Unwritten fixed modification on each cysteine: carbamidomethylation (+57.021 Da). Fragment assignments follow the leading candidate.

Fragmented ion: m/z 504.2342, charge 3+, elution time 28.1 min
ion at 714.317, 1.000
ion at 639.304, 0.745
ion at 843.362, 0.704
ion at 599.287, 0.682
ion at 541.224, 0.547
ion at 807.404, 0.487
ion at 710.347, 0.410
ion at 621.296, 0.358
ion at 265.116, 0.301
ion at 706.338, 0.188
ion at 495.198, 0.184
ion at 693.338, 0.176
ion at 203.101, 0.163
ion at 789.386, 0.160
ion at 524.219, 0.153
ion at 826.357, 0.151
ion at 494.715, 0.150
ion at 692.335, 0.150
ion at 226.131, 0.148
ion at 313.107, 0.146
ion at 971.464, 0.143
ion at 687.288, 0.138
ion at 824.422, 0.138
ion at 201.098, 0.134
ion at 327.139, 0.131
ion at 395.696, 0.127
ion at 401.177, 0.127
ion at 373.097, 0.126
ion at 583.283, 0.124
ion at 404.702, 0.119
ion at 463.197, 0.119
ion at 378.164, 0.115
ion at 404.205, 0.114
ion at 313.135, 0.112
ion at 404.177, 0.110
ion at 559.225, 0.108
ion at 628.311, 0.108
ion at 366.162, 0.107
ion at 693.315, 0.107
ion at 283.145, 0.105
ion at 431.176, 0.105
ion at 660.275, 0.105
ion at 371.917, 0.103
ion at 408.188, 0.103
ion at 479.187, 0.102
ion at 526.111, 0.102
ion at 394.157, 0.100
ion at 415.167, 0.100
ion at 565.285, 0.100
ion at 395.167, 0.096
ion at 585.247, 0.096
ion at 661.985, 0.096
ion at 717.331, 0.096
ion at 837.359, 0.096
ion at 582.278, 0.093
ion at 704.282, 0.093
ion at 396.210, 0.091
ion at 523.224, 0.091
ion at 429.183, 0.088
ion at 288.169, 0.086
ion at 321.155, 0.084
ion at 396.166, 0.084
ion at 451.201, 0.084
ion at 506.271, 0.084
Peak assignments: 283.145 -> a(2), 378.164 -> internal-FTE, 394.157 -> internal-TEY, 395.696 -> y(8)-NH3++, 404.205 -> y(8)++, 523.224 -> b(4)-H2O, 541.224 -> b(4), 582.278 -> y(5), 621.296 -> y(6)-H2O, 639.304 -> y(6), 692.335 -> y(7)-H2O, 693.315 -> y(7)-NH3, 704.282 -> b(5), 710.347 -> y(7), 789.386 -> y(8)-H2O, 807.404 -> y(8)
Rank 1: YFTEYPAGSGQYK
Certainty: 90%
Formula: C71H95N15O22
Calculated monoisotopic mass: 1509.6776 Da
Matched intensity: 33%
Bond coverage: 5 of 12
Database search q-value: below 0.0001
Protein: RagB/SusD domain protein (Fjoh_0404, A5FMX2)
Position in protein: 300-312
Taxon: Flavobacterium johnsoniae
Neutral mass: 1509.681 Da

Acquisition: The sample was taken from Flavobacterium johnsoniae. Experimental condition: medium: CYE medium. The protease here was trypsin. The mass spectrometer was timsTOF Pro.